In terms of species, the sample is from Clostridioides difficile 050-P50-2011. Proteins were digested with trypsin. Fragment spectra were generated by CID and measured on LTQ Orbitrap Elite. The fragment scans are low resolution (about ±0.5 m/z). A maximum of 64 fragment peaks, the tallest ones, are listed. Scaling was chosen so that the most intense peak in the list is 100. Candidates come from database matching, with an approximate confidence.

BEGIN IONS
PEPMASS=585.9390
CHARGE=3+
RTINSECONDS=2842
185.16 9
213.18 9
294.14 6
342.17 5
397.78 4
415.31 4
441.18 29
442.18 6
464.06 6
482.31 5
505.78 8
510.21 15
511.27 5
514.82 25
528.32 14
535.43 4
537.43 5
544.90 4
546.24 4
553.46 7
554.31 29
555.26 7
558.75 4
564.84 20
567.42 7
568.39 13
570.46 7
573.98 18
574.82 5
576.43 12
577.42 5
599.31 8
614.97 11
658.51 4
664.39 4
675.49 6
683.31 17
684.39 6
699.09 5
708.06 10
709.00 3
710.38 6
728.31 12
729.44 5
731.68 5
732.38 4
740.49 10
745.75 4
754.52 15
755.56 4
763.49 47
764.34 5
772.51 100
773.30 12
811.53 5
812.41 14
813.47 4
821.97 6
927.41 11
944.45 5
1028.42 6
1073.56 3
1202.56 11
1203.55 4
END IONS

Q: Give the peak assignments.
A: y13 2+ = 772.51 | y13-H2O 2+ = 763.49 | y3 = 441.18 | y4 = 554.31 | y8 2+ = 514.82 | y5 = 683.31 | b5-H2O = 510.21 | b5 = 528.32 | y6 = 812.41 | b7 = 728.31 | y10 2+ = 614.97 | y7 = 927.41 | b11 = 1202.56 | y12 2+ = 708.06 | b2 = 213.18 | a2 = 185.16 | y8-H2O 2+ = 505.78 | b6 = 599.31 | y4 isotope = 555.26 | y5 isotope = 684.39 | y8 = 1028.42 | y3 isotope = 442.18 | y2 = 294.14 | y14 2+ = 821.97 | b7-H2O = 710.38 | b7 isotope = 729.44 | b8-H2O = 811.53 | b5-H2O isotope = 511.27 | b9 = 944.45 | y6 isotope = 813.47 | b11 isotope = 1203.55 | b12 2+ = 658.51 | b8 2+ = 415.31 | y11 2+ = 664.39 | b10 = 1073.56

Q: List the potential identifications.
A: LVESVAETDEELM[Oxidation]M[Oxidation]K
Est. probability: 99%
Lower-ranked matches: none

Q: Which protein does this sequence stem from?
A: Elongation factor G (fusA, Q18CF4), residues 214 to 228.

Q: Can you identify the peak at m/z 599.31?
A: m/z 599.31 corresponds to b6, i.e. the first 6 residues (LVESVA), charge 1+.

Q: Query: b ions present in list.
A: b2, b5, b6, b7, b8, b9, b10, b11 and b12.

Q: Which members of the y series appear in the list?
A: y2, y3, y4, y5, y6, y7, y8, y10, y11, y12, y13 and y14.